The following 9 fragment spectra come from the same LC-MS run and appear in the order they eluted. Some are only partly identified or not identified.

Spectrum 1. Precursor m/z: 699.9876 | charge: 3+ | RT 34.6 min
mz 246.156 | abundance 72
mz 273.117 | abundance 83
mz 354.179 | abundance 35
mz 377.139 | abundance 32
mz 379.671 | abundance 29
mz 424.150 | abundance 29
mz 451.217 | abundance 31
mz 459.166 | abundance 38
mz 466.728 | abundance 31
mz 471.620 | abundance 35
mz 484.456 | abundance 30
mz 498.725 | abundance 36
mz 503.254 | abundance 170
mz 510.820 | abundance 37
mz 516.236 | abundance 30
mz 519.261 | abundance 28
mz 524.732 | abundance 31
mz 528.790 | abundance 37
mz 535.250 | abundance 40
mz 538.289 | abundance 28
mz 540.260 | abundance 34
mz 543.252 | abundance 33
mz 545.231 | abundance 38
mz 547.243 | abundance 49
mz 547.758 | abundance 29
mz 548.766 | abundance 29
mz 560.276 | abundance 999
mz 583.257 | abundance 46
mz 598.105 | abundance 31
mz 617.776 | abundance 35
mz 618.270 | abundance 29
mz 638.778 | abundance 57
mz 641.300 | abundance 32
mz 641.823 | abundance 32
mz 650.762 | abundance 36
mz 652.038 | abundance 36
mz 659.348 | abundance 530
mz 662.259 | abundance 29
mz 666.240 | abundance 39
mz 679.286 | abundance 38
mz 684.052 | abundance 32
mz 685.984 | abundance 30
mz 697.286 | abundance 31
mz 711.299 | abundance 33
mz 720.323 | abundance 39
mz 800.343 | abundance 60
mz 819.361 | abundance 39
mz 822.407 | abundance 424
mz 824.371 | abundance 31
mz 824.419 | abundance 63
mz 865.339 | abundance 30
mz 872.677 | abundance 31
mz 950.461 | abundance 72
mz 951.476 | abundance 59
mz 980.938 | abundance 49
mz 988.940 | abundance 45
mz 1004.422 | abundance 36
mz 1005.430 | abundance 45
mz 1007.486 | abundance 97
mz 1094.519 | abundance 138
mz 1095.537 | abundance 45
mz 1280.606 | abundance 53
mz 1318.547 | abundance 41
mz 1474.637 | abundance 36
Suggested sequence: no peptide assigned

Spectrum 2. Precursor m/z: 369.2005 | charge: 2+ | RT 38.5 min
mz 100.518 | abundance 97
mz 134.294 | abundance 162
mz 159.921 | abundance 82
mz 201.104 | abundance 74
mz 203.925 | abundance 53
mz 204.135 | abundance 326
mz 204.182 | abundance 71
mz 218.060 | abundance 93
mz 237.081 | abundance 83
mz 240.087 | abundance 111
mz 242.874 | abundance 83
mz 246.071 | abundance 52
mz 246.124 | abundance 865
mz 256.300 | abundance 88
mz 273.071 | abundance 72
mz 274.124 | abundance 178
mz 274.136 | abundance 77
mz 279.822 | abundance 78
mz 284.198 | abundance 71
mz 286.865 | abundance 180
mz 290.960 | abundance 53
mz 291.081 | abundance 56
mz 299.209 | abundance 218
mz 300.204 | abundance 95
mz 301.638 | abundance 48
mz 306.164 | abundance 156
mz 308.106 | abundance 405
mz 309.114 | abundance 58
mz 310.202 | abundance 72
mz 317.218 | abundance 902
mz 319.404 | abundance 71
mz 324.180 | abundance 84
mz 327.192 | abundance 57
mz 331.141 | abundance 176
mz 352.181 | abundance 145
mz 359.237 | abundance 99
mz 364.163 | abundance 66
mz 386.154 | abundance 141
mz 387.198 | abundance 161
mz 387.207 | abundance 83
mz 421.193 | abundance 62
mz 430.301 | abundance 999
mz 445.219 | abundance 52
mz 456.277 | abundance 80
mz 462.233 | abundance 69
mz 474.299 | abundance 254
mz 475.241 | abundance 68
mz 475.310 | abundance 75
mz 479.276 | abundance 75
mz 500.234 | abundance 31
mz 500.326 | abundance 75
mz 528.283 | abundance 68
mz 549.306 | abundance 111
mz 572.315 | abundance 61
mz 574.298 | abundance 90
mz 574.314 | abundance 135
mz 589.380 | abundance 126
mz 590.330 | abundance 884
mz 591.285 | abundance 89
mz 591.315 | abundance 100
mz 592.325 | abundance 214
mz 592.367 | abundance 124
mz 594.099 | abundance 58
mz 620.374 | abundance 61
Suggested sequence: AMAFLGK, probability 0.85
Error: -10.5 ppm
Identified fragments:
204.14 → y2
246.12 → a3
274.12 → b3
299.21 → y3-H2O
317.22 → y3
421.19 → b4
591.29 → b6

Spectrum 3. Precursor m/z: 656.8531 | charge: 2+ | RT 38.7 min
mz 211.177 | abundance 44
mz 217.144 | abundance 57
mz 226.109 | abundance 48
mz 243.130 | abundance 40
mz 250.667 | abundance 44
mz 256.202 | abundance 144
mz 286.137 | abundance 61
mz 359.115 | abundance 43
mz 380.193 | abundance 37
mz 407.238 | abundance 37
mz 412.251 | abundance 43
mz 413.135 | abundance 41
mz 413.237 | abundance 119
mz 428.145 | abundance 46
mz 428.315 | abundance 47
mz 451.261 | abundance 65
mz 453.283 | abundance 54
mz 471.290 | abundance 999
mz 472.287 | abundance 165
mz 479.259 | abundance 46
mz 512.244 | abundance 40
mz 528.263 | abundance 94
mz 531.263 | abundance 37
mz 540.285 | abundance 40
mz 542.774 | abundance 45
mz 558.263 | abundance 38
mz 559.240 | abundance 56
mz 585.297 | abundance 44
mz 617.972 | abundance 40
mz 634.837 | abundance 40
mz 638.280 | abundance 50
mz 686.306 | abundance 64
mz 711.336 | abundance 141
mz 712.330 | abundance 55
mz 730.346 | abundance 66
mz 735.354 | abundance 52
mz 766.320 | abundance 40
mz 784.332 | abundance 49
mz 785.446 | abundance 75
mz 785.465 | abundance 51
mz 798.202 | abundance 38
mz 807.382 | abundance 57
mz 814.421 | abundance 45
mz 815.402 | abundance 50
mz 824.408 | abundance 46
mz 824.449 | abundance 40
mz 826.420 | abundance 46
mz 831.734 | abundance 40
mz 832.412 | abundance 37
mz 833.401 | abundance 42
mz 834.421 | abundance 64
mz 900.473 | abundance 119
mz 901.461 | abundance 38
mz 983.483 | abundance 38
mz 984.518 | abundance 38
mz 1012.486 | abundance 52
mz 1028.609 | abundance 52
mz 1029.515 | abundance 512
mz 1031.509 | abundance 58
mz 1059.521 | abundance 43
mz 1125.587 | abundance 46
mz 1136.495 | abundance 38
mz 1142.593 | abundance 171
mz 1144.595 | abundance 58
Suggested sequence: [Carbamidomethyl]-ILEDNSIPQVK, probability 0.90
Error: -9.0 ppm
Protein match: Pyruvate dehydrogenase E1 component subunit beta, mitochondrial (PDHB, P11177)
Identified fragments:
243.13 → int LE
256.20 → a2
359.12 → int EDN
413.24 → b3
471.29 → y4
528.26 → b4
785.45 → y7
824.41 → b7-H2O
900.47 → y8
1012.49 → y9-NH3
1029.52 → y9
1142.59 → y10

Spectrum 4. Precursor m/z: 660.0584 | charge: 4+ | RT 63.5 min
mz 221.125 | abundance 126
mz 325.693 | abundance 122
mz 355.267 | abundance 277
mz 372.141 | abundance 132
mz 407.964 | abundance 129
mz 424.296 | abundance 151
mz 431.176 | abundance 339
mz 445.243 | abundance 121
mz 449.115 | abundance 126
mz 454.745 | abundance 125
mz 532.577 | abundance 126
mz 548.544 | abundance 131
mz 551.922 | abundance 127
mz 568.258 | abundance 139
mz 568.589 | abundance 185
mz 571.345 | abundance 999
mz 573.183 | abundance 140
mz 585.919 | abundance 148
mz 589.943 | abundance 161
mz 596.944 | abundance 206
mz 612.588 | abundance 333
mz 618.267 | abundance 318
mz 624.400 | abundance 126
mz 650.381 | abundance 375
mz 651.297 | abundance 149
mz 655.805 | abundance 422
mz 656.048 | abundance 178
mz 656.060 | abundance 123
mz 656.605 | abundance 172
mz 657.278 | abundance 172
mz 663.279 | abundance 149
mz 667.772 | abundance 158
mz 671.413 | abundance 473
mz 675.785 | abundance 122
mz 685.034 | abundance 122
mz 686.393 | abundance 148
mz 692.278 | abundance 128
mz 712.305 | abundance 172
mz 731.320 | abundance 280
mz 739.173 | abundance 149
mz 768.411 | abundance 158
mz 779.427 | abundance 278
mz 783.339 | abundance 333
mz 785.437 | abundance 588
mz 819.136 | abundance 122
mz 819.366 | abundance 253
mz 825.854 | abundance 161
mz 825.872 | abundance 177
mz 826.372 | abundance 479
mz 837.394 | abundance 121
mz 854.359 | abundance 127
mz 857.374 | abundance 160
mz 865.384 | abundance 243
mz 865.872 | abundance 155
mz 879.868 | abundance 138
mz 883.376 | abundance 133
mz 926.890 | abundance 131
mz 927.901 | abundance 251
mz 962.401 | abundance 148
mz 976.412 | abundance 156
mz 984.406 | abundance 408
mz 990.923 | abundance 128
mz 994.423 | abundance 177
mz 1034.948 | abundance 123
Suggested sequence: KLISEVDSDGDGEISFQEFLTAAK with a calcium ion in place of two protons (+37.947 Da); the site is not settled, probability 0.40
Identified fragments:
325.69 → y6 2+
355.27 → b3
424.30 → b4-H2O
431.18 → int SEVD
445.24 → y8-H2O 2+
571.35 → b5
650.38 → y6
655.81 → precursor-NH3 4+
656.06 → precursor-NH3 4+ M+1
692.28 → b13 2+
731.32 → y13-NH3 2+
768.41 → b7-NH3
779.43 → y7
783.34 → b15-H2O 2+
785.44 → b7
825.87 → y15 2+
857.37 → b16-NH3 2+
865.87 → b16 2+
883.38 → y16 2+
926.89 → y17 2+
984.41 → y18 2+
994.42 → b18 2+

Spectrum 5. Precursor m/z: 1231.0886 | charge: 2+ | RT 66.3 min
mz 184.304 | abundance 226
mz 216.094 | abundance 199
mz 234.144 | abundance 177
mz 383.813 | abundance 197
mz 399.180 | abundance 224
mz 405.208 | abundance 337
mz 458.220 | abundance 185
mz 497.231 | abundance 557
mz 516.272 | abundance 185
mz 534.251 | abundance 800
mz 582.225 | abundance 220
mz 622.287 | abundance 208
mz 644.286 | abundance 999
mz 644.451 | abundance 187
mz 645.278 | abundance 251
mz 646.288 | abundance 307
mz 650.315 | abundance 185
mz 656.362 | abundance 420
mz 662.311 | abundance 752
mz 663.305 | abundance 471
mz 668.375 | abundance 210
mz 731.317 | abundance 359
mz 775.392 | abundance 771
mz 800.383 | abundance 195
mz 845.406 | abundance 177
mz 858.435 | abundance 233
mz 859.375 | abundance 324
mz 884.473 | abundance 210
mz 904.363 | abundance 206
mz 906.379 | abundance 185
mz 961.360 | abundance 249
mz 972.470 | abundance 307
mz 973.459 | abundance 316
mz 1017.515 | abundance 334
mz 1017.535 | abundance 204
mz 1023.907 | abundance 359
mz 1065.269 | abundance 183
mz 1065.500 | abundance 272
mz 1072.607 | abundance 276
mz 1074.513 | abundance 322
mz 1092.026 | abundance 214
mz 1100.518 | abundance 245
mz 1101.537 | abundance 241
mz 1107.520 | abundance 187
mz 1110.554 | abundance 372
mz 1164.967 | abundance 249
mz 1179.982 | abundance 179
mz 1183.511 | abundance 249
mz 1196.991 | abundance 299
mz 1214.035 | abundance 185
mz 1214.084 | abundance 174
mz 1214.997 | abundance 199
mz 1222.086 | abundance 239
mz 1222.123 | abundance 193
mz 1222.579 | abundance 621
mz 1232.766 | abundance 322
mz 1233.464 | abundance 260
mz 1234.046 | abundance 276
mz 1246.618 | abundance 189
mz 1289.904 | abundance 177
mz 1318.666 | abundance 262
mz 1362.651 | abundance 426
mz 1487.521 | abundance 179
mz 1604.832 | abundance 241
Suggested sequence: [Carbamidomethyl]-DAASLESQLQDTQELLQEETR, probability 0.75
Identified fragments:
216.09 → a2
405.21 → y3
458.22 → int LESQ
497.23 → b5-H2O
534.25 → y4
644.29 → b6
645.28 → y5-NH3
662.31 → y5
731.32 → b7
775.39 → y6
859.38 → b8
1017.52 → y8
1065.50 → y18-NH3 2+
1100.52 → b10
1222.09 → precursor-H2O 2+
1222.58 → precursor-NH3 2+
1246.62 → y10

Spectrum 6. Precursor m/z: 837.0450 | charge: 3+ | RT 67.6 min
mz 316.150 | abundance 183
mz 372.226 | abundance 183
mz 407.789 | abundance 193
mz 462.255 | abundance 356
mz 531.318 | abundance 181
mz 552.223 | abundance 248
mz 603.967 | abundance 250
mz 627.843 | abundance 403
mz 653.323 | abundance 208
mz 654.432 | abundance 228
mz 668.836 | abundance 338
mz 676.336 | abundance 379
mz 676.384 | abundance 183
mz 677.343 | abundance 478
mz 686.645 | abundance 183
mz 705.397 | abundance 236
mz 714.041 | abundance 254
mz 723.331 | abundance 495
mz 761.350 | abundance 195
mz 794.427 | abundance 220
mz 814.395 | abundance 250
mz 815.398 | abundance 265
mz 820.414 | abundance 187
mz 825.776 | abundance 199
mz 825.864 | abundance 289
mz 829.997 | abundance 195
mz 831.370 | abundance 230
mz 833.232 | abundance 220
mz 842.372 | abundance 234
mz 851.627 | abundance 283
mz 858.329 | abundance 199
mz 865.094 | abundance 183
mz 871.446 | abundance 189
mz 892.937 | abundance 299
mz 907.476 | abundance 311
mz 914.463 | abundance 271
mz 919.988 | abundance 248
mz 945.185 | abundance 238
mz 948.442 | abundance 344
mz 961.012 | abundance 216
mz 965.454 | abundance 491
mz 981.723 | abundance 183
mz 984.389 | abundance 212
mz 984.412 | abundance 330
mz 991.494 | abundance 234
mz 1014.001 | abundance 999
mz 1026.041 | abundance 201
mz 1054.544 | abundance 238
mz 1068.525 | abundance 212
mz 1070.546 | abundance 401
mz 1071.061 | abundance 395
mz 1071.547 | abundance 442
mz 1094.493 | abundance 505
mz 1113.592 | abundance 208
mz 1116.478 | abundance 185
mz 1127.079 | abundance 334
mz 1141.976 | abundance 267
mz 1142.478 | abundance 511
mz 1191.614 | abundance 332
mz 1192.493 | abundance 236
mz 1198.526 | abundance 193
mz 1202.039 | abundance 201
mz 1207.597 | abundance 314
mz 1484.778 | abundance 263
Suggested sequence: LISEVDSDGDGEISFQEFLTAAK with a calcium ion in place of two protons (+37.947 Da) (unlocalised), probability 0.40
Identified fragments:
372.23 → y4-H2O
627.84 → y11 2+
825.86 → y15 2+
831.37 → precursor-NH3 3+
907.48 → y8
984.41 → y18 2+
1054.54 → y9
1141.98 → y21 2+
1142.48 → y21 2+ M+1
1198.53 → y22 2+

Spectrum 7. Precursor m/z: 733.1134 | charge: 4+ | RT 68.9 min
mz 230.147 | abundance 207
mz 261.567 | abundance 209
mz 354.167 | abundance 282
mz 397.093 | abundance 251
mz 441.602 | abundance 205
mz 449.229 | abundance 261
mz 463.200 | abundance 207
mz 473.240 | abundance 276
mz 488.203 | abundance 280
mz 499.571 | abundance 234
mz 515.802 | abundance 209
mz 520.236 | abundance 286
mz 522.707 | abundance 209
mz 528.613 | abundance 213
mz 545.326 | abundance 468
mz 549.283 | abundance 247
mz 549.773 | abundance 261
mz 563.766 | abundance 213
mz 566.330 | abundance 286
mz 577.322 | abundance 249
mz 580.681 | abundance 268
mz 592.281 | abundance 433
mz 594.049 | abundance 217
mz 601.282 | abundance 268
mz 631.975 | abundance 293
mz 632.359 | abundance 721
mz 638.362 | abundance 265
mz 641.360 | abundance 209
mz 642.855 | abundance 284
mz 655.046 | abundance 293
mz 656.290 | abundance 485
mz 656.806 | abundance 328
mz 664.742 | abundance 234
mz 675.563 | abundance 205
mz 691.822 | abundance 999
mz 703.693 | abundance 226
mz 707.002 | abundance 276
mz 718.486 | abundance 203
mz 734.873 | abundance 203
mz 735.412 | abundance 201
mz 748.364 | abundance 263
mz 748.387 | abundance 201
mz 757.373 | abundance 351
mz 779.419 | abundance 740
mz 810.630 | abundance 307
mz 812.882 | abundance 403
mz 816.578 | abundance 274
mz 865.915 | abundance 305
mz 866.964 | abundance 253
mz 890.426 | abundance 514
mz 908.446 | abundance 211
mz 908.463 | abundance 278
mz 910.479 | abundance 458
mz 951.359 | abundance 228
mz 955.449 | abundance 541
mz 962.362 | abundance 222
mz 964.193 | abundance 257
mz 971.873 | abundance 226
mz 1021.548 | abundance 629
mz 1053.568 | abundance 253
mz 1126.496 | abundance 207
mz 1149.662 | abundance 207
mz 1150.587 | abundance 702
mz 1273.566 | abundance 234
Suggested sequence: unknown

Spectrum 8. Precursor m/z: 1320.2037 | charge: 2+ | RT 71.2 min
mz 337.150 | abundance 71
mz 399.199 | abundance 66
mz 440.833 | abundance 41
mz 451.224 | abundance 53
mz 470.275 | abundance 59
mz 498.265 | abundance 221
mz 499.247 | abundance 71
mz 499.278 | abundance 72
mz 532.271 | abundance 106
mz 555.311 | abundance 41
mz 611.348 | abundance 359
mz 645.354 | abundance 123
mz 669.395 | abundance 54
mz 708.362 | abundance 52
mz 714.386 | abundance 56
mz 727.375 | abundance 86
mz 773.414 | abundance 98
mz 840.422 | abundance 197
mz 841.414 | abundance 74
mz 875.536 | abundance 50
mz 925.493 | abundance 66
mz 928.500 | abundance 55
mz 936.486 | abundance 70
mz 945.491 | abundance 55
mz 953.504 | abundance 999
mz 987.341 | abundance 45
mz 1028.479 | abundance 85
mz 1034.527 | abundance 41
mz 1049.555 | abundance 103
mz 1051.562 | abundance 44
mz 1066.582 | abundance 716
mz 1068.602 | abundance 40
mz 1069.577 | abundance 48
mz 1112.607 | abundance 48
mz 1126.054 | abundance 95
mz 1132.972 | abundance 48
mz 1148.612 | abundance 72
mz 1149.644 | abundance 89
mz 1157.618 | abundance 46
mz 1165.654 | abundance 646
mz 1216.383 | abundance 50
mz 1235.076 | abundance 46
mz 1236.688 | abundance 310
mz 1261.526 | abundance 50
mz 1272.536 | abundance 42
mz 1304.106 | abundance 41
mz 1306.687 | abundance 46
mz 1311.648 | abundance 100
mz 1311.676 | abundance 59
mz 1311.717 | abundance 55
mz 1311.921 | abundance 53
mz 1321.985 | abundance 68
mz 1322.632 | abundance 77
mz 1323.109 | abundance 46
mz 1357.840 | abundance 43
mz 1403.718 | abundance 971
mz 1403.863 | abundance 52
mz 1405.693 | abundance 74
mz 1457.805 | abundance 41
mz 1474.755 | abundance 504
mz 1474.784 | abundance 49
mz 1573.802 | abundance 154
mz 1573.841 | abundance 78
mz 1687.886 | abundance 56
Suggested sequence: [Carbamidomethyl]-INNVIDNLIVAPGTFEVQIEEVR, probability 0.75
Identified fragments:
399.20 → b3
470.28 → a4
498.27 → b4
532.27 → y4
611.35 → b5
645.35 → y5
708.36 → b6-H2O
773.41 → y6
840.42 → b7
936.49 → b8-NH3
953.50 → b8
1049.56 → b9-NH3
1066.58 → b9
1112.61 → y20-NH3 2+
1165.65 → b10
1236.69 → b11
1311.68 → precursor-NH3 2+
1403.72 → y12
1474.76 → y13
1474.78 → b14-NH3
1573.84 → y14

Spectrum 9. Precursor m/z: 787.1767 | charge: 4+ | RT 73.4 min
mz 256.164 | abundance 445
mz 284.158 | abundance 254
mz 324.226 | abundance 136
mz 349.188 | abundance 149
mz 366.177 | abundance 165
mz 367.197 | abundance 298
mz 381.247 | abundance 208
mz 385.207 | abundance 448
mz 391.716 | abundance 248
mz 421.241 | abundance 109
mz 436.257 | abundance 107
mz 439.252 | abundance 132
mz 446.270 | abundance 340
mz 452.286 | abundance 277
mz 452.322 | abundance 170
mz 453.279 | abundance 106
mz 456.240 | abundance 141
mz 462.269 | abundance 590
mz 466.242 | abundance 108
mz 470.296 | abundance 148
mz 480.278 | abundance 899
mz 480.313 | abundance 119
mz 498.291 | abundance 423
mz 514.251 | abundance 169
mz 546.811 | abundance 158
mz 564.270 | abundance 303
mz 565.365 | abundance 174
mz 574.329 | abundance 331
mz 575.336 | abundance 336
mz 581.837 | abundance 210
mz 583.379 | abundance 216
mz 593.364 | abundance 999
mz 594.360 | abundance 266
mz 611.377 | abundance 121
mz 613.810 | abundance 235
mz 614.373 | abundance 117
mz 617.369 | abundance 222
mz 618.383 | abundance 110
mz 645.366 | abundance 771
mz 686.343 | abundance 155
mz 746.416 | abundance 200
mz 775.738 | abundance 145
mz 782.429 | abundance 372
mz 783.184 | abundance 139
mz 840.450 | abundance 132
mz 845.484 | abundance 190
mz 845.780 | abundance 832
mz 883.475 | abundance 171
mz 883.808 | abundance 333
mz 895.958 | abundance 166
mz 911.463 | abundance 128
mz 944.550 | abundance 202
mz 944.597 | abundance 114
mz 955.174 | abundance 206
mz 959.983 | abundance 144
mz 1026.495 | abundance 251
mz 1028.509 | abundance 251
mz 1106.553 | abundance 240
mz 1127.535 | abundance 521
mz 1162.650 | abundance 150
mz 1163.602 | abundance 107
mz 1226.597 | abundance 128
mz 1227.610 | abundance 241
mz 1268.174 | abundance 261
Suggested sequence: S[Dehydrated]TLTLIPLLGVHEVVFAFVTDEHAQGTLR, probability 0.65; alternatively STLT[Dehydrated]LIPLLGVHEVVFAFVTDEHAQGTLR, probability 0.15; alternatively ST[Dehydrated]LTLIPLLGVHEVVFAFVTDEHAQGTLR, probability 0.10
Protein match: Glucagon receptor (GCGR, P47871)
Identified fragments, assuming the first:
256.16 → a3
284.16 → b3
324.23 → int LIP
366.18 → int VHE
367.20 → b4-H2O
381.25 → int PLLG
385.21 → b4
391.72 → y7 2+
446.27 → y4
456.24 → y8 2+
470.30 → a5
480.28 → b5-H2O
480.31 → int PLLGV
498.29 → b5
564.27 → y10 2+
574.33 → y5
583.38 → a6
593.36 → b6-H2O
611.38 → b6
613.81 → y11 2+
614.37 → b12 2+
645.37 → y6
775.74 → y21 3+
782.43 → y7
845.78 → y23 3+
883.48 → y24 3+
883.81 → y24 3+ M+1
911.46 → y8
959.98 → y17 2+
1026.50 → y9
1028.51 → y18 2+
1106.55 → y20 2+
1127.54 → y10
1226.60 → y11
1268.17 → y23 2+

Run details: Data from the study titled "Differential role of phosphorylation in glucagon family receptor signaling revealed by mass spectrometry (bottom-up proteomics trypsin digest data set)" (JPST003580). Sample from Homo sapiens. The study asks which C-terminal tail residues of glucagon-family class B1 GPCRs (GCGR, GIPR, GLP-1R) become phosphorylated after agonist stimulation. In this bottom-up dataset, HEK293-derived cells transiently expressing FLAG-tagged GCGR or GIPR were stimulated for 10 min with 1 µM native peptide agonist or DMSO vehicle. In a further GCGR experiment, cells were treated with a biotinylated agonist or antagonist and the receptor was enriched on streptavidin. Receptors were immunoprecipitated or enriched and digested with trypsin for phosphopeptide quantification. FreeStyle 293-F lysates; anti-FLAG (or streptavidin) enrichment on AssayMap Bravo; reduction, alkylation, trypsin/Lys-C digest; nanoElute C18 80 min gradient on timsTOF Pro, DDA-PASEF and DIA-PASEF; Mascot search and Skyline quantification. Recorded for this sample: strain: FreeStyle 293-F; material: cells; treatment: vehicle (DMSO); time: 10 min. The sample was digested using trypsin.